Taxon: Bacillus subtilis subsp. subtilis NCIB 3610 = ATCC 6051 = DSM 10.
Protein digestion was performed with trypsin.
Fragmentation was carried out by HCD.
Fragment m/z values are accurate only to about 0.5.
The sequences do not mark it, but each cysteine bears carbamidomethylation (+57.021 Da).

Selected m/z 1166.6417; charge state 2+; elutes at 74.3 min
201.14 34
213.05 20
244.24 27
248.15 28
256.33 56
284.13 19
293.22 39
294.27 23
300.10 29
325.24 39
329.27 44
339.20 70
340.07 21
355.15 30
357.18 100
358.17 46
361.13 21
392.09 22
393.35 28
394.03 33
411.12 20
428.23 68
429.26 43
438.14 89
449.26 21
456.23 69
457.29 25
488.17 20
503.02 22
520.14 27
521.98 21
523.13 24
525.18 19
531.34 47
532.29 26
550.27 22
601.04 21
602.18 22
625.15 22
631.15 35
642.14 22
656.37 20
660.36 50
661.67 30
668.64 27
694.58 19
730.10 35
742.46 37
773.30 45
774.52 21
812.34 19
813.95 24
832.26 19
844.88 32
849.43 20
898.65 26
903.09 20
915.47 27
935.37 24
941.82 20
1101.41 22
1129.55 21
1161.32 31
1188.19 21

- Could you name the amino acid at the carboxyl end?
  Lysine [K].

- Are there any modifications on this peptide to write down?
  Negative.

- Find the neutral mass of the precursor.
  Neutral mass: 2331.269 Da; formula: (m/z − 1.00728) × 2.

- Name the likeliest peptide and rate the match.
  SIVGVYETPQETIAAIEGLLTK
Reliability: very strong, 99%

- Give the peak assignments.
  201.14 (b2), 248.15 (y2), 300.10 (b3), 339.20 (b4-H2O), 357.18 (b4), 361.13 (y3), 428.23 (a5), 456.23 (b5), 531.34 (y5), 660.36 (y6), 742.46 (y14(2+)), 773.30 (y7), 849.43 (b8), 915.47 (y9), 1129.55 (y11)

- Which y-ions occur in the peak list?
  y2, y3, y5, y6, y7, y9, y11 and y14.

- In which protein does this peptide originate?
  Stress response protein YsnF (ysnF, P94560), residues 3 to 24.